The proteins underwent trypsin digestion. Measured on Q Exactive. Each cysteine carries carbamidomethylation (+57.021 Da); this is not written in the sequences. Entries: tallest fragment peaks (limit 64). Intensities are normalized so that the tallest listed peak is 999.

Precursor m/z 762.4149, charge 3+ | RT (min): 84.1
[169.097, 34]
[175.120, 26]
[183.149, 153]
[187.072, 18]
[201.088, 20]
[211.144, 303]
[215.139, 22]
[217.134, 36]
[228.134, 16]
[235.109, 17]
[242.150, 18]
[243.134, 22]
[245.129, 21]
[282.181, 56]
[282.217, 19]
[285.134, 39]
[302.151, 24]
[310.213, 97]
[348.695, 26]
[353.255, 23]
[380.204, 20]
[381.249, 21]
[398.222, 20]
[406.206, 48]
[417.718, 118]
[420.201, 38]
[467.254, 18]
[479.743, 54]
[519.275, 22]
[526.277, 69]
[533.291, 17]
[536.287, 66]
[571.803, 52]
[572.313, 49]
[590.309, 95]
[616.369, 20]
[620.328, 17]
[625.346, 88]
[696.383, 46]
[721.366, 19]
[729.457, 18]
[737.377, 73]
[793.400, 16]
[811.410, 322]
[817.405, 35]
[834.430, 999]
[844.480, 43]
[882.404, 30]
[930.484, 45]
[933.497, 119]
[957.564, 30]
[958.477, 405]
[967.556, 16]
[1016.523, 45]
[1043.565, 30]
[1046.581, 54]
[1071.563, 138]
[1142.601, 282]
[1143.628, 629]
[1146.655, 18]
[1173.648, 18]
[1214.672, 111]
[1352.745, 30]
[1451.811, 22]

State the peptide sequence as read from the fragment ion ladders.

Precursor m/z 762.4149 at 3+ works out to 2284.223 Da neutral mass.

Start at 19.018 (water plus a proton) and follow the y series from the C-terminus:
y1 175.120: +156.102 = R
y? 420.201: +245.081 = a gap consistent with M + N
y? 533.291: +113.090 = L/I
y? 590.309: +57.018 = G
y? 737.377: +147.068 = F
y? 834.430: +97.053 = P
y? 933.497: +99.067 = V
y? 1046.581: +113.084 = L/I
y? 1143.628: +97.047 = P
y? 1214.672: +71.044 = A
What remains between the final y ion and the whole peptide (MH+)? 1070.56 = residues not identified by this step

b ladder from the N-terminus, baseline proton = 1.007:
b2 285.134: +284.127 = a gap consistent with F + H
b3 398.222: +113.088 = L/I
b4 526.277: +128.055 = Q
b5 625.346: +99.069 = V
b6 696.383: +71.037 = A
b7 811.410: +115.027 = D
b8 958.477: +147.067 = F
b9 1071.563: +113.086 = L/I
b10 1142.601: +71.038 = A
b12 1352.745: +210.144 = a gap consistent with L/I + P
b13 1451.811: +99.066 = V

Putting the steps together: [284.127]LQVADFLAPLVPFGL[245.081]R. This is not a full sequence. Any L could be I.

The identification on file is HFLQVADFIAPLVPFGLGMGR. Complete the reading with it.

284.127: HF, 284.127 by calculation
245.081: GMG, 245.083 by calculation
Whole peptide: calculated 2284.219 Da, measured 2284.223.

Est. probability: 0.99
Peak labels: 169.097 is internal-AP, 175.120 is y(1), 183.149 is internal-PL-CO, 187.072 is internal-AD, 211.144 is internal-PL, 217.134 is internal-PF-CO, 228.134 is internal-QV, 242.150 is internal-LQ, 245.129 is internal-PF, 282.181 is internal-IAP, 285.134 is b(2), 302.151 is internal-PFG, 310.213 is internal-PLV, 348.695 is b(6)²⁺, 380.204 is b(3)-H2O, 381.249 is internal-APLV, 398.222 is b(3), 406.206 is b(7)²⁺, 417.718 is y(8)²⁺, 420.201 is y(4), 467.254 is y(9)²⁺, 479.743 is b(8)²⁺, 526.277 is b(4), 533.291 is y(5), 536.287 is b(9)²⁺, 571.803 is b(10)²⁺, 572.313 is b(10)²⁺+i, 590.309 is y(6), 620.328 is b(11)²⁺, 625.346 is b(5), 696.383 is b(6), 737.377 is y(7), 793.400 is b(7)-H2O, 811.410 is b(7), 817.405 is y(8)-NH3, 834.430 is y(8), 930.484 is a(8), 933.497 is y(9), 958.477 is b(8), 1043.565 is a(9), 1046.581 is y(10), 1071.563 is b(9), 1142.601 is b(10), 1143.628 is y(11), 1214.672 is y(12), 1352.745 is b(12), 1451.811 is b(13)